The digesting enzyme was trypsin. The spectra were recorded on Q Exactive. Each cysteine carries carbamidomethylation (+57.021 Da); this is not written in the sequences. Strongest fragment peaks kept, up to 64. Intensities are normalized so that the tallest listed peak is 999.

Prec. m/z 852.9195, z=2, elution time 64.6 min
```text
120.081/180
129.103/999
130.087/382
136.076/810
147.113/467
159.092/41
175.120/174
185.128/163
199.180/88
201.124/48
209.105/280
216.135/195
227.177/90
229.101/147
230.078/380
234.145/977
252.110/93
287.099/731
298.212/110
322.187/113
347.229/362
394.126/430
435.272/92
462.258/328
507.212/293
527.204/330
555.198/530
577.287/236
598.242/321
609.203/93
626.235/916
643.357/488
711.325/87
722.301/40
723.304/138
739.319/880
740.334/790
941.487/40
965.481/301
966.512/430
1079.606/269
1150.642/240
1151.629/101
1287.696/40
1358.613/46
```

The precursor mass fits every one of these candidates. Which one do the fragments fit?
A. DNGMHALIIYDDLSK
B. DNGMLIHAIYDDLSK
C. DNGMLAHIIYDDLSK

(A)

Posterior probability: 99%
Labelled peaks: 129.103 y1-H2O+; 234.145 y2+; 626.235 b6+; 739.319 b7+; 136.076 immonium Y; 287.099 b3+; 555.198 b5+; 147.113 y1+; 966.512 y8+; 394.126 internal-YDD; 130.087 y1-NH3+; 230.078 b2+; 347.229 y3+; 527.204 a5+; 462.258 y4+; 598.242 a6+; 965.481 b9+; 507.212 internal-IYDD; 209.105 internal-HA; 1079.606 y9+; 1150.642 y10+; 577.287 y5+; 216.135 y2-H2O+; 185.128 internal-AL; 322.187 internal-HAL; 298.212 internal-ALI; 609.203 b6-NH3+; 435.272 internal-HALI; 227.177 internal-LI; 199.180 internal-LI-CO; 711.325 a7+; 201.124 internal-LS; 1358.613 b12+; 1287.696 y11+; 722.301 b7-NH3+